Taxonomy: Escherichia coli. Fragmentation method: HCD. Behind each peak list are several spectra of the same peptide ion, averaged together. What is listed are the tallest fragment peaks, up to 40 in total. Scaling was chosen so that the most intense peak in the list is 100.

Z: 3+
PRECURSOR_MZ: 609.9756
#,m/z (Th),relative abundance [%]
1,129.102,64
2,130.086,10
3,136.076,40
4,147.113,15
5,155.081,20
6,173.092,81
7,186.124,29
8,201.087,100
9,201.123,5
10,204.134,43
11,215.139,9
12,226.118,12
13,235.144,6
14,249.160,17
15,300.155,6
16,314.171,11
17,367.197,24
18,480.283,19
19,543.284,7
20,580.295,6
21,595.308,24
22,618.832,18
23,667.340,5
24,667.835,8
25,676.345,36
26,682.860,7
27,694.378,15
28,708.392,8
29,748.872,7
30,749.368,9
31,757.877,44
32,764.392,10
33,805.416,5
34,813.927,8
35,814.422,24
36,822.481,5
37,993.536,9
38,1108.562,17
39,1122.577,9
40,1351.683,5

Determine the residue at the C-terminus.
It is lysine (K).

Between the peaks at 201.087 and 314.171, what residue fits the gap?
Between the peaks lies a gap of 113.084, matching leucine or isoleucine (L/I), for which the residue mass is 113.084.

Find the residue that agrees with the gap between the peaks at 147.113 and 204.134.
Peak-to-peak difference 57.021; matches glycine (G), residue mass 57.021.

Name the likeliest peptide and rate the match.
AEIYN[Deamidated]KDGNKVDLYGK (99%)

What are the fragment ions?
129.102 is y1-H2O+ | 130.086 is y1-NH3+ | 136.076 is immonium Y | 147.113 is y1+ | 173.092 is a2+ | 186.124 is y2-H2O+ | 201.087 is b2+ | 204.134 is y2+ | 314.171 is b3+ | 367.197 is y3+ | 480.283 is y4+ | 543.284 is y14+++ | 595.308 is y5+ | 618.832 is y11++ | 667.340 is y12-H2O++ | 667.835 is y12-NH3++ | 676.345 is y12++ | 694.378 is y6+ | 748.872 is y13-H2O++ | 749.368 is y13-NH3++ | 757.877 is y13++ | 814.422 is y14++ | 993.536 is y9+ | 1108.562 is y10+ | 1351.683 is y12+